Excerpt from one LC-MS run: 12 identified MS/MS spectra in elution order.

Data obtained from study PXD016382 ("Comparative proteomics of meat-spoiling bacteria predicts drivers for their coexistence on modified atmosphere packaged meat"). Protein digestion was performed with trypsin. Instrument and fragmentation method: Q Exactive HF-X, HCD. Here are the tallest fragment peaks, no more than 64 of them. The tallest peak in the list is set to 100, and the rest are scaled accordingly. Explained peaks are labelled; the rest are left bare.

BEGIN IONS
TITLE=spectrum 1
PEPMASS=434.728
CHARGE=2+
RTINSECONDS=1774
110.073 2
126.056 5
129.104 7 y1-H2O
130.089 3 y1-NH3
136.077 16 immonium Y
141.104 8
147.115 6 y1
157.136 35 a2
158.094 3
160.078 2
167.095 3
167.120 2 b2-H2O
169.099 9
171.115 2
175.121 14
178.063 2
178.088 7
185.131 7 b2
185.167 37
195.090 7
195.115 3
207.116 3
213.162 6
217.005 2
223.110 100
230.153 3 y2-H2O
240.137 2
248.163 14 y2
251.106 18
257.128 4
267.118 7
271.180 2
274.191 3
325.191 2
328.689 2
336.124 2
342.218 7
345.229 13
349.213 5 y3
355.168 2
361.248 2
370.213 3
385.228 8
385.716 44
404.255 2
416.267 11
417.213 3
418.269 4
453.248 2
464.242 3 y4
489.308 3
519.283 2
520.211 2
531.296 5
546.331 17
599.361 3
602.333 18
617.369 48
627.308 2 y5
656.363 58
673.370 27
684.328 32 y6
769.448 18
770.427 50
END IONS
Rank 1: ALGYDTTK (prob. 0.99)
Chemical formula: C38H61N9O14
Monoisotopic mass: 867.4338 Da
Cleavages seen: 6 of 7
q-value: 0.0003
Neutral mass: 867.441 Da
Apparently also in the isolation window: SYAGAGLTK (2+, m/z 434.24): b2 251.106, y3 361.248, y4 418.269, y5 489.308, y6 546.331, y7 617.369

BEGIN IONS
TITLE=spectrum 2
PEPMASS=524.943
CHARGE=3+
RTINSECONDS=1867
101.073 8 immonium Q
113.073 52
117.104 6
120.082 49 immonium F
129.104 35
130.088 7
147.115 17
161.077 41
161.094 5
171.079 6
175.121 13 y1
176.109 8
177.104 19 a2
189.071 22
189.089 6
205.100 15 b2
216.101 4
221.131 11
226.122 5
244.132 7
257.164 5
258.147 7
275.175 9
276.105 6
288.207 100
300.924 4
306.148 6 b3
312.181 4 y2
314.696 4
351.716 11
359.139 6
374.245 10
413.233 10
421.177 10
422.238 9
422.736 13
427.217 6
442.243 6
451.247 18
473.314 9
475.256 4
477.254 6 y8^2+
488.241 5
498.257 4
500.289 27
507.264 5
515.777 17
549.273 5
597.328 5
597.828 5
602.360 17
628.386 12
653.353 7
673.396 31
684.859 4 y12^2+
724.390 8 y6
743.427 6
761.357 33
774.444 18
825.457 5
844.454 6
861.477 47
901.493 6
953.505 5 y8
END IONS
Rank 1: GFTSQVTQGQQVHR (prob. 0.90)
Chemical formula: C66H105N23O22
Monoisotopic mass: 1571.7805 Da
Cleavages seen: 6 of 13
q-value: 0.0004
Neutral mass: 1571.807 Da
Apparently also in the isolation window: GMSTAEVVQK (2+, m/z 525.27): y1 147.115, b2 189.071, y2 275.175, b3 276.105, y3 374.245, y4 473.314, y5 602.360, y6 673.396, y7 774.444, y8 861.477

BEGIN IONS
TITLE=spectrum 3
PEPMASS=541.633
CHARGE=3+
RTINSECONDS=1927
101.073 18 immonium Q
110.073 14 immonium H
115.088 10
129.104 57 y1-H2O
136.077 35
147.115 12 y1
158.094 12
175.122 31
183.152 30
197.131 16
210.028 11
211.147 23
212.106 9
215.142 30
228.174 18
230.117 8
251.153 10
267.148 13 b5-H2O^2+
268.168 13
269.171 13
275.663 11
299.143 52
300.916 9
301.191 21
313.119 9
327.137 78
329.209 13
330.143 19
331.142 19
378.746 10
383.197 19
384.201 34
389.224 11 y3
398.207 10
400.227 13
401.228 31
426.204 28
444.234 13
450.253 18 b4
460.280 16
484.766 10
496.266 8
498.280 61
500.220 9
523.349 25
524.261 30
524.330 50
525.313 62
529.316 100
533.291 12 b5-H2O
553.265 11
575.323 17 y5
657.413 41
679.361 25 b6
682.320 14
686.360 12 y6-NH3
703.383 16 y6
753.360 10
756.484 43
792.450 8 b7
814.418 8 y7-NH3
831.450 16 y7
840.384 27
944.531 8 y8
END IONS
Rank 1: HALQTQLQQSVNQK (prob. 0.90)
Chemical formula: C68H115N23O23
Monoisotopic mass: 1621.8536 Da
Cleavages seen: 7 of 13
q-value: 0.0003
Source protein: DNA primase (dnaG, A0AB35FZS7)
Position in protein: 425-438
Taxon: Leuconostoc gelidum
Neutral mass: 1621.877 Da

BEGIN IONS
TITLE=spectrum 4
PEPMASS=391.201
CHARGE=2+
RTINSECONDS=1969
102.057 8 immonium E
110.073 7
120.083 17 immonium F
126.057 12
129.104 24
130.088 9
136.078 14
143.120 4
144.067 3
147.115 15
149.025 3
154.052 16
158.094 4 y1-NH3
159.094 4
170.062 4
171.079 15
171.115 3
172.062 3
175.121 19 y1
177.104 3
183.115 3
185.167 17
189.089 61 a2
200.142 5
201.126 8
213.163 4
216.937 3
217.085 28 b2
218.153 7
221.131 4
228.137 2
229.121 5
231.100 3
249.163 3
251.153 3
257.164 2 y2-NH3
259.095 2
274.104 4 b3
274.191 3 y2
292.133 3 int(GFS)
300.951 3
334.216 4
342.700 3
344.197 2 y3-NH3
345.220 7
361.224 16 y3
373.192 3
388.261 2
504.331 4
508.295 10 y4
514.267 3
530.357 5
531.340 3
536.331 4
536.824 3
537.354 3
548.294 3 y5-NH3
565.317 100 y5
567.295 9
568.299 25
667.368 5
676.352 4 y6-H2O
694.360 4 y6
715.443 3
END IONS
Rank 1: SEGFSVR (prob. 0.99)
Chemical formula: C33H52N10O12
Monoisotopic mass: 780.3766 Da
Cleavages seen: 6 of 6
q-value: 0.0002
Neutral mass: 780.387 Da

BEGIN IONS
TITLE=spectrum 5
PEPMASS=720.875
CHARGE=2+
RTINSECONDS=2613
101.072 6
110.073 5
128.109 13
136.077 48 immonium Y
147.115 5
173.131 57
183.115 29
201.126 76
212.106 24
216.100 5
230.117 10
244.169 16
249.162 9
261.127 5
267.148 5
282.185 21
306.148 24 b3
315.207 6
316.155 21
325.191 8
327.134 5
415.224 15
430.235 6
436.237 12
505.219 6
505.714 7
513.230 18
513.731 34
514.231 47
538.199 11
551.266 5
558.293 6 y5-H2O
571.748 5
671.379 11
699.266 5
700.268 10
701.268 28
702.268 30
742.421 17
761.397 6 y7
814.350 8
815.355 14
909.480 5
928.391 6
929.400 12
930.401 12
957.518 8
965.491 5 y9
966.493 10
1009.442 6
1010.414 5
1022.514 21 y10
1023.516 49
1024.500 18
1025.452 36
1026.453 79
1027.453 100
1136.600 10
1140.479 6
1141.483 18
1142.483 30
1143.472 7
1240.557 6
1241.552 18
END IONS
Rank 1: AAYIGGFNATSNVR (prob. 0.90)
Chemical formula: C63H97N19O20
Monoisotopic mass: 1439.7157 Da
Cleavages seen: 4 of 13
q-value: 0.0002
Neutral mass: 1439.735 Da

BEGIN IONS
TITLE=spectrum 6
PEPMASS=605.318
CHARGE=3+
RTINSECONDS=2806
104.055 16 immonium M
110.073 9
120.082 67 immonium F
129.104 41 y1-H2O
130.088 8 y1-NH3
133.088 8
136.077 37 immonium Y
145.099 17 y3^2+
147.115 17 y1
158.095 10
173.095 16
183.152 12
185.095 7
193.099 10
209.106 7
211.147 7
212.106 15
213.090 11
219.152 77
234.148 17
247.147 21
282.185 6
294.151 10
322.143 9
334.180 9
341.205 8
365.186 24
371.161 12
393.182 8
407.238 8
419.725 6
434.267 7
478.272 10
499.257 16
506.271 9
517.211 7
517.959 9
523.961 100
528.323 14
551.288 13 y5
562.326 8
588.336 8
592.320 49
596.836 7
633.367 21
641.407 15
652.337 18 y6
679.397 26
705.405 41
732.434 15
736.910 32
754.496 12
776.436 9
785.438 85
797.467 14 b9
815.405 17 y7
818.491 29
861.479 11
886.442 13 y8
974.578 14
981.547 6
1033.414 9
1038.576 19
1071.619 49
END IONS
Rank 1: ADKVIVGGGMAYTFDAAK (prob. 0.90)
Chemical formula: C81H128N20O25S
Monoisotopic mass: 1812.9080 Da
Cleavages seen: 7 of 17
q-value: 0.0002
Neutral mass: 1812.932 Da
Apparently also in the isolation window: VFPDGTKPIEVAQSISK (3+, m/z 606.01): y2 234.148, b2 247.147, y4 434.267, y5 562.326, y6 633.367, y7 732.434, y8 861.479, y10 1071.619

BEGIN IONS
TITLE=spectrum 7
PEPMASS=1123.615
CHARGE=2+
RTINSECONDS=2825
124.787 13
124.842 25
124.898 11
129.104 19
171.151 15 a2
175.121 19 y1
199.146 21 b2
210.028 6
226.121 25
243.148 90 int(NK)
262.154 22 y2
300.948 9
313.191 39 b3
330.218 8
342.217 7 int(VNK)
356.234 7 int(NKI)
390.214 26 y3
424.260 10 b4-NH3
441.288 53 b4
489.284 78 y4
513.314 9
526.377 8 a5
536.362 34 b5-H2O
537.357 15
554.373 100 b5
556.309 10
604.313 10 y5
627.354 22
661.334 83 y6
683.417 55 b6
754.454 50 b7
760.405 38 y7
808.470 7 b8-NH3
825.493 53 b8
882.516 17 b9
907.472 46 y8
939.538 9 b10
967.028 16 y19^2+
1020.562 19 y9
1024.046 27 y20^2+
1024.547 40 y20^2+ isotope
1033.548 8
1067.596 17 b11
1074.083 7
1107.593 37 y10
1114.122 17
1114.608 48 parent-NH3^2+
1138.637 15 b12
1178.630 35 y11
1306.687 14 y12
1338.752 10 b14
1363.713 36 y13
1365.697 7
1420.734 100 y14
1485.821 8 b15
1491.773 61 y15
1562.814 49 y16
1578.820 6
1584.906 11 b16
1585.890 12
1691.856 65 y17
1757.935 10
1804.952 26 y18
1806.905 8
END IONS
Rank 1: VVNKIEAAGGQASLFVGDVQSR selected as M+1 (prob. 0.90)
Chemical formula: C97H161N29O32
Monoisotopic mass: 2244.1862 Da
Cleavages seen: 20 of 21
Neutral mass: 2245.215 Da (M+1 peak)

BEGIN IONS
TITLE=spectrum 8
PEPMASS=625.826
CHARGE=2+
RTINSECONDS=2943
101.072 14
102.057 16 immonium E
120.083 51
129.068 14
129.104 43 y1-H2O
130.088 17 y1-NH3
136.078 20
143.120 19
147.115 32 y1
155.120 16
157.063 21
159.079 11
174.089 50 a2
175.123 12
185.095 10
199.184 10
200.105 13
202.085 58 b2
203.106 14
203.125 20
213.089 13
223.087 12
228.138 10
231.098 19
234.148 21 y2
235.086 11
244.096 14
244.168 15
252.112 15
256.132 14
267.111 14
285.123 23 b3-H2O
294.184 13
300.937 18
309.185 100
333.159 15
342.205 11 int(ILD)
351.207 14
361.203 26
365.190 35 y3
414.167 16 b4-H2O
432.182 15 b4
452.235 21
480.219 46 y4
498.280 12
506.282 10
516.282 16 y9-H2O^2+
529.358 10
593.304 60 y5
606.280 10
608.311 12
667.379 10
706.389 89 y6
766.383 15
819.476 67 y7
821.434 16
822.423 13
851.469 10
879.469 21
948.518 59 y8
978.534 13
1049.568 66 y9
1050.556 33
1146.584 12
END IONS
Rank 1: NSTEIILDMSK (prob. 0.99)
Chemical formula: C52H91N13O20S
Monoisotopic mass: 1249.6224 Da
Cleavages seen: 9 of 10
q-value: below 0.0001
Source protein: 3-dehydroquinate dehydratase (KII88_07785, A0AB35G0G2)
Position in protein: 200-210
Taxon: Leuconostoc gelidum
Neutral mass: 1249.637 Da

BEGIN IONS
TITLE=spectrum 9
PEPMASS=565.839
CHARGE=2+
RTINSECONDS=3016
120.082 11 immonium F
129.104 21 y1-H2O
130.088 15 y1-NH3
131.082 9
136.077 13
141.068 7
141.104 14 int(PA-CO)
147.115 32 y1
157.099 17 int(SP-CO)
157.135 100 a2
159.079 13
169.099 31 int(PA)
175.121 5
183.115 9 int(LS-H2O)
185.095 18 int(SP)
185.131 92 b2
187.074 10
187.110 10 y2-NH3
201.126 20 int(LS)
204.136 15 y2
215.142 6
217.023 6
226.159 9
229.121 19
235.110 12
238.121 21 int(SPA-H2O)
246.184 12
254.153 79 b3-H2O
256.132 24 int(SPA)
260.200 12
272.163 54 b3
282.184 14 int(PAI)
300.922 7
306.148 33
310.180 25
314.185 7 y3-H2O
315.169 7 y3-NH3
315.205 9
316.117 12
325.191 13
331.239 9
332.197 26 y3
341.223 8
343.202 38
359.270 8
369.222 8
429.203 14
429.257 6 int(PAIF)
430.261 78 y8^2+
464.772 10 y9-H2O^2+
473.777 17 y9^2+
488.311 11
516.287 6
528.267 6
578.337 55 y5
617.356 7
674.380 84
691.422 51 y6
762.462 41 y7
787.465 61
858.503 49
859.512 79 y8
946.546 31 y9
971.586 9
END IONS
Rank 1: ALSPAIFVQGK (prob. 0.99)
Chemical formula: C53H87N13O14
Monoisotopic mass: 1129.6495 Da
Cleavages seen: 8 of 10
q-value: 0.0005
Neutral mass: 1129.663 Da

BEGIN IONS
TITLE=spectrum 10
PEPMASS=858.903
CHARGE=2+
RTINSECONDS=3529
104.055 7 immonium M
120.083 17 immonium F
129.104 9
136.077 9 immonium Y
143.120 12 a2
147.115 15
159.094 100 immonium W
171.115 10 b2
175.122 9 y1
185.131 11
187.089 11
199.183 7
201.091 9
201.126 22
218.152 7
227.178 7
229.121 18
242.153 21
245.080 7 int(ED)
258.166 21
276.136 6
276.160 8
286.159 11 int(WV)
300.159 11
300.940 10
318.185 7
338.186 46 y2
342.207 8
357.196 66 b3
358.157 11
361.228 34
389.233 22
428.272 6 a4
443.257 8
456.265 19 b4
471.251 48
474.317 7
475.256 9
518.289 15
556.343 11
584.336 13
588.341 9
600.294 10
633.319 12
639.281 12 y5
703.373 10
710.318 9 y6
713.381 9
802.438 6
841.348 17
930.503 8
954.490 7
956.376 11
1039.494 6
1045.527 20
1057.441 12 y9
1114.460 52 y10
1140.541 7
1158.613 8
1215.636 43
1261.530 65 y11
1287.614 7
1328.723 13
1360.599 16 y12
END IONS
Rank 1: GIWVFGTDMAGEDYR (prob. 0.99)
Chemical formula: C77H109N19O24S
Monoisotopic mass: 1715.7614 Da
Cleavages seen: 9 of 14
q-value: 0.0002
Neutral mass: 1715.791 Da
Apparently also in the isolation window: LAGFIGLDQVDIQEAK (2+, m/z 858.97): y1 147.115, b2 185.131, y2 218.152, b3 242.153, y4 475.256, y5 588.341, y6 703.373, y7 802.438, y8 930.503, y9 1045.527, y10 1158.613, y11 1215.636, y12 1328.723

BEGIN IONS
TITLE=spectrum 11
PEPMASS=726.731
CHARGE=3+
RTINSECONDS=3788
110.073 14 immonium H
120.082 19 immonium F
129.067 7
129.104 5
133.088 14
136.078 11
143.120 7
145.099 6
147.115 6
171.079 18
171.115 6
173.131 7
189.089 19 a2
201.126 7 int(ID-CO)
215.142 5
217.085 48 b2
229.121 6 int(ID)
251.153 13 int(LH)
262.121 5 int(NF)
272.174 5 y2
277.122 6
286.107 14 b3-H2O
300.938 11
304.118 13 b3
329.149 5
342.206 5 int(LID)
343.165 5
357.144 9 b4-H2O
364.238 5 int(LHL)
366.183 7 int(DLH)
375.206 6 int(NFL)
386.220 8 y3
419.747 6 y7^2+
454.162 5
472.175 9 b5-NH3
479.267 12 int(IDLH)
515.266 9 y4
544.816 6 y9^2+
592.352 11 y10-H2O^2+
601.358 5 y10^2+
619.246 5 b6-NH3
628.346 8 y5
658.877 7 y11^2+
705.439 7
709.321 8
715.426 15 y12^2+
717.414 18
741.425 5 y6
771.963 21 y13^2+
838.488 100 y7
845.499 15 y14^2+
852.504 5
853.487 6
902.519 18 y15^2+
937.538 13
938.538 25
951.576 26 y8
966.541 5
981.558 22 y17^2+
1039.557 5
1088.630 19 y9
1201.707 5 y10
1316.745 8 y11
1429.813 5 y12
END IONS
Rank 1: TDSANFLIDLHLPIIENPR (prob. 0.99)
Chemical formula: C98H156N26O30
Monoisotopic mass: 2177.1481 Da
Cleavages seen: 16 of 18
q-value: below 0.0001
Neutral mass: 2177.171 Da

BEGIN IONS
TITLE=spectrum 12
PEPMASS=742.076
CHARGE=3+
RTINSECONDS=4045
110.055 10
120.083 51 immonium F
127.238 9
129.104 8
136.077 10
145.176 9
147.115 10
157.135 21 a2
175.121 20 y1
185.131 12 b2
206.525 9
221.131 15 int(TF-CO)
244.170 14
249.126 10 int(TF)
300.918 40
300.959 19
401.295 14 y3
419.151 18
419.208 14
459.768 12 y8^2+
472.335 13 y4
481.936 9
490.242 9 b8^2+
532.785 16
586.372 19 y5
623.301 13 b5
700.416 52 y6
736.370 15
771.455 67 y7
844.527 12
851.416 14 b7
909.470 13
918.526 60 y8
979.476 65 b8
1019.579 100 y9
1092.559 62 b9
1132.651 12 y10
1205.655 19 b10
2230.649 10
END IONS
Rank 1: AIDWHLDQIITFANNALIR (prob. 0.99)
Chemical formula: C102H158N28O28
Monoisotopic mass: 2223.1800 Da
Cleavages seen: 13 of 18
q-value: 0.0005
Source protein: Protein translocase subunit SecA (secA, A0AB35G0V7)
Position in protein: 666-684
Taxon: Leuconostoc gelidum
Neutral mass: 2223.206 Da